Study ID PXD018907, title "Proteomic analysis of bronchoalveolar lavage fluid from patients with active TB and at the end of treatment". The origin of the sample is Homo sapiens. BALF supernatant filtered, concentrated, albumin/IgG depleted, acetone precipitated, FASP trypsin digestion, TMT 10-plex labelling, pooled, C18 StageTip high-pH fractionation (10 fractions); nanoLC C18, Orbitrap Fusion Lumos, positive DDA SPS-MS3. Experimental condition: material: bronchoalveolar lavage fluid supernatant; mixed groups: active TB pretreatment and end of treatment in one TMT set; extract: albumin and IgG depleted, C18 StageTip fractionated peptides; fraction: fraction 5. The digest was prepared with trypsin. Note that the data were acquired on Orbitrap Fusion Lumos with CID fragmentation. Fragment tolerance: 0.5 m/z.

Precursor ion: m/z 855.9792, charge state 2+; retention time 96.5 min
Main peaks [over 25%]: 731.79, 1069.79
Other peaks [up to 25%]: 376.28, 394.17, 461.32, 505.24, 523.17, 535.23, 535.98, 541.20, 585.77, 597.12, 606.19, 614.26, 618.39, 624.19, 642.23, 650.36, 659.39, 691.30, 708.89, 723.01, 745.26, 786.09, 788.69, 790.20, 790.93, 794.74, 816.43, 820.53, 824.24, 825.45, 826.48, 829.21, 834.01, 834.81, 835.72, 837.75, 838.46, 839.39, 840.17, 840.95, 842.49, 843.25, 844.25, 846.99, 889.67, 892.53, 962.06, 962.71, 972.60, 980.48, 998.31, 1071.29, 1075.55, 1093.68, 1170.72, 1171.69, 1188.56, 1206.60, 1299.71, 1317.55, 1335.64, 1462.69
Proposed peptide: TFYETPLQLLEK(+229.16) - very high
Error: -0.3 ppm
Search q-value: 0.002
Organism: Homo sapiens
Precursor neutral mass: 1709.944 Da
Assigned peaks:
mz,ion
376.28,y1 +K(+229.16)
505.24,y2 +E
618.39,y3 +L
972.60,y6 +LQL
1069.79,y7 +P
1170.72,y8 +T
1299.71,y9 +E
650.36,y9^2
731.79,y10^2 +Y
541.20,b4
642.23,b5 +T
980.48,b8 +PLQ
1093.68,b9 +L
1206.60,b10 +L
1335.64,b11 +E
842.49,y5-17
723.01,y10-18^2
394.17,b3-18
523.17,b4-18
624.19,b5-18
1075.55,b9-18
1188.56,b10-18
614.26,a5
846.99,precursor-18^2
1171.69,y8 M+1